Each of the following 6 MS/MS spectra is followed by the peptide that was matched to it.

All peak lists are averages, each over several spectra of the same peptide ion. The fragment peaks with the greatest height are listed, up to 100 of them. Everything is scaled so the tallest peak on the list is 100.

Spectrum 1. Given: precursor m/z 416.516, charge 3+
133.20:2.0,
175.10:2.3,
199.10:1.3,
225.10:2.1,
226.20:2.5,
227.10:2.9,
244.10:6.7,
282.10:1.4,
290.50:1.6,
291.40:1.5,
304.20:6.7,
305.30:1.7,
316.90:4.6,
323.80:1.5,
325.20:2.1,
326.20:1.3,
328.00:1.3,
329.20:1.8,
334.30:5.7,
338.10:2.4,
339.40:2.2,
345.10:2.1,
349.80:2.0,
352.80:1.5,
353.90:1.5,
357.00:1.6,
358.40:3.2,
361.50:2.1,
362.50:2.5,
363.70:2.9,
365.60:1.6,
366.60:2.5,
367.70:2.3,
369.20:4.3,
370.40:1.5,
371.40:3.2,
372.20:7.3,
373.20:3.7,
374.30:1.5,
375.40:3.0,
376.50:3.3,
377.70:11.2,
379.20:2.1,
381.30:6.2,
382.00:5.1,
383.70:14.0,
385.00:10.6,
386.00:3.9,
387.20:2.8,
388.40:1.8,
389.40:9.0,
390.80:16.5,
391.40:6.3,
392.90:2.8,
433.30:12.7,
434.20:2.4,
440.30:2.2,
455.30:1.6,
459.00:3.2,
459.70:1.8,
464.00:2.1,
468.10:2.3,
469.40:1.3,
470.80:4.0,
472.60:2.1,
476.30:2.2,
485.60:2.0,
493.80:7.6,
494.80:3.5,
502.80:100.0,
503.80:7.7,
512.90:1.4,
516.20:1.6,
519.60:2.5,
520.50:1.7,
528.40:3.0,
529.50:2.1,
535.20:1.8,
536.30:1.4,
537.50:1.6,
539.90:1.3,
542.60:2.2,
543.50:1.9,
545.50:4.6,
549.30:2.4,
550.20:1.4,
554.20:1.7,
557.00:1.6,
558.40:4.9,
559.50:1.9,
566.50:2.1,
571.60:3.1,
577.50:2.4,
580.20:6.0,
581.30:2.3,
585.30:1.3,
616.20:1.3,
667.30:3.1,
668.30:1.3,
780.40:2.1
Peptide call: DQSHLSM[Oxidation]EER
Confidence: 0.99
Alternative assignments: none found
Order taken from the database: D1-Q2, S3-H4
Fragment assignments: 175.10 y1 | 304.20 y2 | 433.30 y3 | 580.20 y4 | 667.30 y5 | 780.40 y6 | 390.80 y6²⁺ | 502.80 y8²⁺ | 244.10 b2 | 434.20 y3 isotope

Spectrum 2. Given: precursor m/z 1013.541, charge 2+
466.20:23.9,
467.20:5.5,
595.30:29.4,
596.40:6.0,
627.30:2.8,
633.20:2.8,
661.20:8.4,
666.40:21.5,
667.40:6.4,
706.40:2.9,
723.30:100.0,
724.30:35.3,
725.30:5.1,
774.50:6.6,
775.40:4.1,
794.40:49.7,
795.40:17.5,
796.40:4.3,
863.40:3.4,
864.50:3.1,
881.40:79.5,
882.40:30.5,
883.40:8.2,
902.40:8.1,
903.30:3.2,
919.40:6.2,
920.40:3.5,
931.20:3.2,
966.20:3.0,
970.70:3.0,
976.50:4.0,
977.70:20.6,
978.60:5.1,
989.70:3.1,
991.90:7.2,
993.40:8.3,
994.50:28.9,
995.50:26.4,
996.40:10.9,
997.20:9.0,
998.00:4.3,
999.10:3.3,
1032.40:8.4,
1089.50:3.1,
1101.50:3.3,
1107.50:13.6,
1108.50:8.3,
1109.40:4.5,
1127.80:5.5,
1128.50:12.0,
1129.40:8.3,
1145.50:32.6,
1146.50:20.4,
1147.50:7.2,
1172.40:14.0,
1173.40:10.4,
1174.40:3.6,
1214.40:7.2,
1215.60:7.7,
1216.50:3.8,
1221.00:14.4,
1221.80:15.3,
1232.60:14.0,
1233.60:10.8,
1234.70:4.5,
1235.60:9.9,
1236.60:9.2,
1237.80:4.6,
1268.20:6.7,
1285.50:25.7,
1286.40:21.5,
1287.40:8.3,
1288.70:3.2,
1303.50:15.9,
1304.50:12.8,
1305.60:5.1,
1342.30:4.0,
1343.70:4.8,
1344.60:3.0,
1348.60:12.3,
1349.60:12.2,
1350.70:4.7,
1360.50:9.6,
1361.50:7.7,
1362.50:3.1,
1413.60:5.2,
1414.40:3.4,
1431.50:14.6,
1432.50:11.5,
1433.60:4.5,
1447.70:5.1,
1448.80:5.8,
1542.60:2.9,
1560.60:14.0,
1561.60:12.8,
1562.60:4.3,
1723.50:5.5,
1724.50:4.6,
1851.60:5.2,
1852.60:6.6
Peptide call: FGNFLVLQLLSAGAEYQR
Confidence: 0.99
Alternative assignments: none found
Order taken from the database: F1-L5, E15-R18
Fragment assignments: 595.30 y4 | 666.40 y5 | 723.30 y6 | 794.40 y7 | 881.40 y8 | 994.50 y9 | 1107.50 y10 | 1235.60 y11 | 1348.60 y12 | 1447.70 y13 | 919.40 b8 | 1032.40 b9 | 1145.50 b10 | 1232.60 b11 | 1303.50 b12 | 1360.50 b13 | 706.40 y6-NH3 | 863.40 y8-H2O | 976.50 y9-H2O | 1089.50 y10-H2O | 661.20 b6-NH3 | 774.50 b7-NH3 | 902.40 b8-NH3 | 1128.50 b10-NH3 | 1215.60 b11-NH3 | 1343.70 b13-NH3 | 1413.60 b14-H2O | 466.20 b4 or y3 | 1560.60 y14 or b15 | 596.40 y4 isotope | 667.40 y5 isotope | 724.30 y6 isotope | 775.40 b7-NH3 isotope | 795.40 y7 isotope | 882.40 y8 isotope | 903.30 b8-NH3 isotope | 920.40 b8 isotope | 1108.50 y10 isotope | 1129.40 b10-NH3 isotope | 1146.50 b10 isotope | 1216.50 b11-NH3 isotope | 1233.60 b11 isotope | 1236.60 y11 isotope | 1304.50 b12 isotope | 1344.60 b13-NH3 isotope | 1349.60 y12 isotope | 1361.50 b13 isotope | 1414.40 b14-H2O isotope

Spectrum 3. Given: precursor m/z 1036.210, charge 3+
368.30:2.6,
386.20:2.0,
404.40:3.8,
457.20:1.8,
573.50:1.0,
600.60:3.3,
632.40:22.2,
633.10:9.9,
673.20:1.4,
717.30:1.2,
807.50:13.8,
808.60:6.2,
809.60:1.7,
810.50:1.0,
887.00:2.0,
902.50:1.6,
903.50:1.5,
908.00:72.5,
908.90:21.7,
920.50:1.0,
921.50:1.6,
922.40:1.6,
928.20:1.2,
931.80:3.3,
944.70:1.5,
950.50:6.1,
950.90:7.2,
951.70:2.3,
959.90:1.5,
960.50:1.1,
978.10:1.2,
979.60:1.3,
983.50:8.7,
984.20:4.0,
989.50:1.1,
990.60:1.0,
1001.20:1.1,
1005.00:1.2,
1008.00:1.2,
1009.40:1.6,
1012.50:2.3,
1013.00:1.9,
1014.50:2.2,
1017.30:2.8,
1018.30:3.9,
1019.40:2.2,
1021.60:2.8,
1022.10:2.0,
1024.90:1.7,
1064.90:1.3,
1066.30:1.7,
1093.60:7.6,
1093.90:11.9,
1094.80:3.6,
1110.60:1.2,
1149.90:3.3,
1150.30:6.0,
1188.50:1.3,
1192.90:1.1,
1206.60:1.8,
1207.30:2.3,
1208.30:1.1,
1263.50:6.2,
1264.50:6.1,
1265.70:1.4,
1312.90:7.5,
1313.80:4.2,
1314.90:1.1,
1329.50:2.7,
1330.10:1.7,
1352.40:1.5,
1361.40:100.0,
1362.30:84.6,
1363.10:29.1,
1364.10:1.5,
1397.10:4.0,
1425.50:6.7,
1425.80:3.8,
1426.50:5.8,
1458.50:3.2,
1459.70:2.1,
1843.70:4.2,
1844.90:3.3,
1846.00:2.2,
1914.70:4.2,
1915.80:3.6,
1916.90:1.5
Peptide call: ASVGAPPDILGPLGQNWGLPPM[Oxidation]DPHIITAR
Confidence: 0.99
Alternative assignments: none found
Order taken from the database: A1-S2, G4-A5, P7-I9, G11-L19, P20-D23, P24-R30
Fragment assignments: 807.50 y7 | 404.40 y7²⁺ | 1263.50 y11 | 632.40 y11²⁺ | 1093.90 y20²⁺ | 1150.30 y21²⁺ | 1312.90 y24²⁺ | 1361.40 y25²⁺ | 908.00 y25³⁺ | 1425.50 y27²⁺ | 983.50 y28³⁺ | 808.60 y7 isotope | 1264.50 y11 isotope

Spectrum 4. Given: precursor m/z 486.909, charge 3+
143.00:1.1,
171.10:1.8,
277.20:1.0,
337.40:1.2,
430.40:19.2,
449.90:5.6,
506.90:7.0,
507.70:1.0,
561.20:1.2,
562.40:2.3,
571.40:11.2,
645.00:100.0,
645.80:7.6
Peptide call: AVFENPQHPYTR
Confidence: 0.90
Alternative assignments: none found
Order taken from the database: A1-V2, P6-R12
Fragment assignments: 449.90 y7²⁺ | 506.90 y8²⁺ | 571.40 y9²⁺ | 645.00 y10²⁺ | 430.40 y10³⁺ | 171.10 b2 | 562.40 y9-H2O²⁺

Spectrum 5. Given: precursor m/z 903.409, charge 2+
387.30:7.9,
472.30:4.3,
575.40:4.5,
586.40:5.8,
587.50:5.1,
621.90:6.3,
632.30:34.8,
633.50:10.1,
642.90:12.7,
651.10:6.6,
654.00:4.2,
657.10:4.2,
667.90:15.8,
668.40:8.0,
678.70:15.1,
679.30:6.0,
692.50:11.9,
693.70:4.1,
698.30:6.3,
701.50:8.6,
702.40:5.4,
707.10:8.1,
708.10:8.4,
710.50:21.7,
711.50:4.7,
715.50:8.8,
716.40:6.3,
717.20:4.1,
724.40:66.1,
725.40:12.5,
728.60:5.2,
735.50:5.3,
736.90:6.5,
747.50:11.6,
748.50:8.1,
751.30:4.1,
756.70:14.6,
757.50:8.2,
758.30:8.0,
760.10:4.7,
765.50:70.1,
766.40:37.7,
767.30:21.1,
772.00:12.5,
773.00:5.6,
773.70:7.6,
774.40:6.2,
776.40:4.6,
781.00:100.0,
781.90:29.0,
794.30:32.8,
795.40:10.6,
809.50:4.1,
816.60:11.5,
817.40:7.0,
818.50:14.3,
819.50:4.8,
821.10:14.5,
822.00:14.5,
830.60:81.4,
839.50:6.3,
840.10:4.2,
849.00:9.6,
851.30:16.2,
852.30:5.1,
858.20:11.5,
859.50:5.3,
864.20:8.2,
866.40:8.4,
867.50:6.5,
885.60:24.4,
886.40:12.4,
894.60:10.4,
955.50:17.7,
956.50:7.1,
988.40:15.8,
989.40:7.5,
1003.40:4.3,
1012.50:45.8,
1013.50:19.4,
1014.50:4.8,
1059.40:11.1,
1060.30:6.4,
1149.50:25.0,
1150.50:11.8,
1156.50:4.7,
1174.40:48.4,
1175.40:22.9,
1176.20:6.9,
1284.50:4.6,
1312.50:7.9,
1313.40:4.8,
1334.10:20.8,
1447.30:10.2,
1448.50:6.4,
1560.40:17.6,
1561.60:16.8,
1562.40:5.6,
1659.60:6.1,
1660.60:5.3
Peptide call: FEGC[Carbamidomethyl]YHGHADC[Carbamidomethyl]LLVK
Confidence: 0.99
Alternative assignments: none found
Order taken from the database: F1-E2, C4-Y5
Fragment assignments: 472.30 y4 | 632.30 y5 | 747.50 y6 | 818.50 y7 | 955.50 y8 | 1012.50 y9 | 1149.50 y10 | 575.40 y10²⁺ | 736.90 y12²⁺ | 765.50 y13²⁺ | 794.30 b6 | 851.30 b7 | 988.40 b8 | 1059.40 b9 | 1174.40 b10 | 667.90 b11²⁺ | 724.40 b12²⁺ | 781.00 b13²⁺ | 1659.60 b14 | 830.60 b14²⁺ | 776.40 b6-H2O | 1156.50 b10-H2O | 894.60 parent-H2O²⁺ | 795.40 b6 isotope | 819.50 y7 isotope | 852.30 b7 isotope | 956.50 y8 isotope | 989.40 b8 isotope | 1013.50 y9 isotope | 1060.30 b9 isotope | 1150.50 y10 isotope | 1175.40 b10 isotope | 1660.60 b14 isotope

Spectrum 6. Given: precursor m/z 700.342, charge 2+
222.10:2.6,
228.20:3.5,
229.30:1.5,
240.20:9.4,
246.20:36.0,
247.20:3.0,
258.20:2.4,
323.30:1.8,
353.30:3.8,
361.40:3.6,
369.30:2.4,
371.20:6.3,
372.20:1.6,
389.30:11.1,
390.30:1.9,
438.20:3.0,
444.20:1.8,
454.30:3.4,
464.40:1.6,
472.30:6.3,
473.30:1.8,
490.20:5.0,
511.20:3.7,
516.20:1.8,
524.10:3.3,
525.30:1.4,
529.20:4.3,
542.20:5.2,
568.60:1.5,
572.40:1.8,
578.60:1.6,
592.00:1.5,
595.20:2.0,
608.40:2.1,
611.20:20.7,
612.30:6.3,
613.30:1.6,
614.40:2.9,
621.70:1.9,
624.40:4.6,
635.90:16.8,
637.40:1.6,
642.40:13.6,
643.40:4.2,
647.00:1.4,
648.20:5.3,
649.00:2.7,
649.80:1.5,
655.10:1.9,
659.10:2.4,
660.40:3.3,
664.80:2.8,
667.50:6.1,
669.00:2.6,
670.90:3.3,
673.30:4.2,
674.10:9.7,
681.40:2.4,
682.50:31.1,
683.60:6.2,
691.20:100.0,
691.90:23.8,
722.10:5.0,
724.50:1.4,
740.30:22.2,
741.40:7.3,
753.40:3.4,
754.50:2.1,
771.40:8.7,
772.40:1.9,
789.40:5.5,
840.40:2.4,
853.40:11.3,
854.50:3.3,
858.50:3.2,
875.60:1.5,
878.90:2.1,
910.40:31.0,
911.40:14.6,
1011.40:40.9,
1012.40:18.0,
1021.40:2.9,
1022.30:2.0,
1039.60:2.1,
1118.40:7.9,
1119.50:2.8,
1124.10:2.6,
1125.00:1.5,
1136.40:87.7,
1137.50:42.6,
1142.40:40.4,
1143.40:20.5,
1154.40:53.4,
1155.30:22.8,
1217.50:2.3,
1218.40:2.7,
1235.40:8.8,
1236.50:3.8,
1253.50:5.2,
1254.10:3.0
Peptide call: EKMTGLESYDVK
Confidence: 0.99
Alternative assignments: none found
Order taken from the database: V11-K12
Fragment assignments: 246.20 y2 | 524.10 y4 | 611.20 y5 | 740.30 y6 | 853.40 y7 | 910.40 y8 | 1011.40 y9 | 1142.40 y10 | 635.90 y11²⁺ | 258.20 b2 | 389.30 b3 | 490.20 b4 | 660.40 b6 | 789.40 b7 | 1039.60 b9 | 1154.40 b10 | 228.20 y2-H2O | 240.20 b2-H2O | 371.20 b3-H2O | 472.30 b4-H2O | 529.20 b5-H2O | 642.40 b6-H2O | 771.40 b7-H2O | 858.50 b8-H2O | 1021.40 b9-H2O | 1136.40 b10-H2O | 1235.40 b11-H2O | 691.20 parent-H2O²⁺ | 390.30 b3 isotope | 612.30 y5 isotope | 741.40 y6 isotope | 854.50 y7 isotope | 911.40 y8 isotope | 1012.40 y9 isotope | 1137.50 b10-H2O isotope | 1143.40 y10 isotope | 1155.30 b10 isotope

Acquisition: The sample analysed here came from Escherichia coli. Fragmentation mode: CID. Fragment tolerance: 0.5 m/z.